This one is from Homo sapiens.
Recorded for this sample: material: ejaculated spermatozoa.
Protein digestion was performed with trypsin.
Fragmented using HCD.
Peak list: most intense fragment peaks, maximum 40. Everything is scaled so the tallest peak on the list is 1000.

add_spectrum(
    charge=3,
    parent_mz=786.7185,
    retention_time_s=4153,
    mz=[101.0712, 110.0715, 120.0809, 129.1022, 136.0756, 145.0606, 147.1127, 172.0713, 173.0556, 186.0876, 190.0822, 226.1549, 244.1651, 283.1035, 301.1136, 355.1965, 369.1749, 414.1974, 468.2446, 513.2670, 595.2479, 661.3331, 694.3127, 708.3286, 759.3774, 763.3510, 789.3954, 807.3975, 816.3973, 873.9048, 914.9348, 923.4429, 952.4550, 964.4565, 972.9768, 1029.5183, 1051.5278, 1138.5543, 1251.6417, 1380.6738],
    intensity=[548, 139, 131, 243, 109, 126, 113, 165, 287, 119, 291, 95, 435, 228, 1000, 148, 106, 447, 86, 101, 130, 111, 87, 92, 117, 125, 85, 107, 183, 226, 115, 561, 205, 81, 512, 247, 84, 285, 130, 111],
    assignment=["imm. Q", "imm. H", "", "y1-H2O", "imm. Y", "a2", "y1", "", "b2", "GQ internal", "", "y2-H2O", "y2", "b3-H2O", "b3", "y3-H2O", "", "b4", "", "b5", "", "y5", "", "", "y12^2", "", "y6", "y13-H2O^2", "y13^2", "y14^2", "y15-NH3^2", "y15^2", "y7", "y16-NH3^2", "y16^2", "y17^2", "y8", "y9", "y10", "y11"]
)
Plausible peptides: {"N[Deamidated]GQLVVDNHEISVYQC[Carbamidomethyl]KEPK": "90%", "NGQ[Deamidated]LVVDNHEISVYQC[Carbamidomethyl]KEPK": "5%"}
The doubt is over which residue is modified.
Modified residues: deamidation on N1 and carbamidomethylation on C16
Molecular formula: C101H160N28O35S
Precursor error: +0.6 ppm
Intensity explained: 86%
Bond coverage: 16 of 19
Protein's organism: Homo sapiens
Observed mass: 2357.134 Da